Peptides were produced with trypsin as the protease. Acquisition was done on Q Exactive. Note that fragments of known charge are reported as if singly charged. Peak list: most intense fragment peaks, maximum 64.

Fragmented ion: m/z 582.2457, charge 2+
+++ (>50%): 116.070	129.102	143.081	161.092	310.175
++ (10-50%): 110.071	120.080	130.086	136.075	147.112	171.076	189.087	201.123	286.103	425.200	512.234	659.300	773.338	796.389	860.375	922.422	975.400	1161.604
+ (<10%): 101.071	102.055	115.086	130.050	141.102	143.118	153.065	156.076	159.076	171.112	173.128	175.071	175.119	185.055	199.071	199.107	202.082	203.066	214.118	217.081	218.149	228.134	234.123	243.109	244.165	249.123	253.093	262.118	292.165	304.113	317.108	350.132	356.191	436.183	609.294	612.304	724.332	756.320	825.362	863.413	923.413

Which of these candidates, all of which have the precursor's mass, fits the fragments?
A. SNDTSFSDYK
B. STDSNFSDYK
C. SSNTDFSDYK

Candidate B, STDSNFSDYK.

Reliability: almost certain, 99%
Interpreted peaks:
147.112 → y1 +K
310.175 → y2 +Y
425.200 → y3 +D
512.234 → y4 +S
659.300 → y5 +F
773.338 → y6 +N
860.375 → y7 +S
975.400 → y8 +D
189.087 → b2 +ST
304.113 → b3 +D
129.102 → y1-H2O
130.086 → y1-NH3
292.165 → y2-H2O
756.320 → y6-NH3
171.076 → b2-H2O
286.103 → b3-H2O
161.092 → a2
175.071 → internal-DS-CO
185.055 → internal-DS-H2O
199.071 → internal-TD-H2O
202.082 → internal-SN
203.066 → internal-DS
217.081 → internal-TD
234.123 → internal-NF-CO
262.118 → internal-NF
317.108 → internal-DSN
350.132 → internal-FSD
436.183 → internal-SNFS
120.080 → immonium F
136.075 → immonium Y